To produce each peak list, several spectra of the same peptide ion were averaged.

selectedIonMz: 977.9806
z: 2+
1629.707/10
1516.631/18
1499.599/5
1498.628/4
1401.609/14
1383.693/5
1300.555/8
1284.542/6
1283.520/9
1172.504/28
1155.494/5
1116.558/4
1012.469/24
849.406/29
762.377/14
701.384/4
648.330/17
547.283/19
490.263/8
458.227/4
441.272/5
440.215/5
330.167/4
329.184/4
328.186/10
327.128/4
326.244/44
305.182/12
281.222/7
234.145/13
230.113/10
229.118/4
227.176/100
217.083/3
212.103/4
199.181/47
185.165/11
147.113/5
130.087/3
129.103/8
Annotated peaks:
129.103 y1-H2O
130.087 y1-NH3
147.113 y1
199.181 a2
212.103 int(TQ-H2O)
217.083 int(DT)
227.176 b2
229.118 int(LD)
230.113 int(TQ)
234.145 y2
305.182 y3
326.244 b3
328.186 int(VLD)
329.184 int(VLD) isotope
330.167 int(LDT)
441.272 int(LVLD)
458.227 int(LDTQ)
490.263 y5
547.283 y6
648.330 y7
762.377 y8
849.406 y9
1012.469 y10
1172.504 y11
1283.520 y12-NH3
1284.542 y12-NH3 isotope
1300.555 y12
1401.609 y13
1498.628 y14-H2O
1499.599 y14-NH3
1516.631 y14
1629.707 y15
Candidate peptides:
1. ILVLDTQC[+57.0215]YSNTGGQASK 99%
Molecular formula: C82H135N23O30S | Protein: Probable pyruvate-flavodoxin oxidoreductase (ydbK, P52647) | Stretches of unproven order: G14-Q15

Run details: The material is from Escherichia coli. The data were collected using HCD fragmentation.